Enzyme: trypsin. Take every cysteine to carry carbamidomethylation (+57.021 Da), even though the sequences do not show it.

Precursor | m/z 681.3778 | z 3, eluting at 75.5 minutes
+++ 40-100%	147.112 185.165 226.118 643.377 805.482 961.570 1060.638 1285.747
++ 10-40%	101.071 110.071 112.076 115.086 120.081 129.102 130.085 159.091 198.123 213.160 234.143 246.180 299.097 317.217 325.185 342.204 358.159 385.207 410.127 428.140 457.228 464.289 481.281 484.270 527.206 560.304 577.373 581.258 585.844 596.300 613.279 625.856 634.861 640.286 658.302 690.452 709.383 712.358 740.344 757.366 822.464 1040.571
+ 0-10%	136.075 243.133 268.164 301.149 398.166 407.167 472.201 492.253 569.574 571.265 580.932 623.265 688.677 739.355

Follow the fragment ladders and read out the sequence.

Precursor neutral mass is 2041.112 Da (m/z 681.3778, charge state 3+).

y ladder (C-terminus first), start = water + proton (19.018):
y1 147.112: +128.094 = K
y2 246.180: +99.068 = V
y3 317.217: +71.037 = A
y4 464.289: +147.072 = F
y5 577.373: +113.084 = L/I
y6 690.452: +113.079 = L/I
y7 805.482: +115.030 = D
y 961.570: +156.088 = a mass that would fit R, or G + V
y 1060.638: +99.068 = V
y 1285.747: +225.109 = a mass that would fit P + Q
Going from the last y ion to the whole peptide (MH+): 756.37 = a gap (residues unknown)

b ladder, read from the N-terminal end, beginning with a proton (1.007):
b2 213.160: +212.153 = a mass that would fit L/I + V
b3 342.204: +129.044 = E
b4 457.228: +115.024 = D
b5 571.265: +114.037 = N
b6 658.302: +87.037 = S
b7 757.366: +99.064 = V

What the steps support is {212.153}EDNSV{225.109}V{156.088}DLLFAVK; they leave the rest open. Read L as L or I.

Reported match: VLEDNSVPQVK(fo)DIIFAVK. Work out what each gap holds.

The gap of 212.153 is VL, calculated 212.152.
The gap of 225.109 is PQ, calculated 225.111.
The gap of 156.088 is K(fo), calculated 156.090.
Its calculated mass is 2041.110 Da, and the precursor gives 2041.112.

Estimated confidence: probable
Labelled peaks:
101.071 Imm-Q
120.081 Imm-F
129.102 y1-H2O
130.085 y1-NH3
147.112 y1
185.165 a2
198.123 PQ-CO internal
213.160 b2
226.118 PQ internal
243.133 LE internal
246.180 y2
301.149 NSV internal
317.217 y3
325.185 VPQ internal
342.204 b3
358.159 LED internal
385.207 K(fo)DI internal
457.228 b4
464.289 y4
472.201 LEDN internal
481.281 PQVK(fo) internal
484.270 VK(fo)DI internal
571.265 b5
577.373 y5
585.844 y10-H2O^2
596.300 PQVK(fo)D internal
634.861 y11-NH3^2
640.286 b6-H2O
643.377 y11^2
658.302 b6
690.452 y6
709.383 PQVK(fo)DI internal
739.355 b7-H2O
740.344 b7-NH3
757.366 b7
805.482 y7
961.570 y8
1060.638 y9
1285.747 y11